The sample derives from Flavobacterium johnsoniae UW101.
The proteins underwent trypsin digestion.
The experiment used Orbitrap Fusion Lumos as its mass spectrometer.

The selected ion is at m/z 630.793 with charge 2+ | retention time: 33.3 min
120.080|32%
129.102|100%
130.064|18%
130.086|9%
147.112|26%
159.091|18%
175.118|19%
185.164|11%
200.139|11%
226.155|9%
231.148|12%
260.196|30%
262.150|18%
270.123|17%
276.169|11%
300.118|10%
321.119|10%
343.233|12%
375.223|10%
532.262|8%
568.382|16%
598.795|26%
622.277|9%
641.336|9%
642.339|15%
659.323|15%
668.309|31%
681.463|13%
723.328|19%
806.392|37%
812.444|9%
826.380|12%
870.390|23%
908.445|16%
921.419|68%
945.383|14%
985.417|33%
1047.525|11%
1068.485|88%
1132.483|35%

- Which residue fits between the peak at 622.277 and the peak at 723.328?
  The observed gap, 101.051, agrees with the residue mass of threonine (T), 101.048.

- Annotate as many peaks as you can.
  y_1 +R (175.118), y_4 +M[Oxidation]NW (622.277), y_5 +T (723.328), y_6 +F (870.390), y_7 +D (985.417), y_8 +F (1132.483), b_2 +KF (276.169), y_5-64 (659.323), y_6-64 (806.392), y_7-64 (921.419), y_8-64 (1068.485), parent-64^2 (598.795), F immonium (120.080), W immonium (159.091)

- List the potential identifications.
  KFDFTM[Oxidation]NWR (0.99)

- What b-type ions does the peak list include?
  b2.

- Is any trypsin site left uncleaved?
  1; cleavage was missed after K1.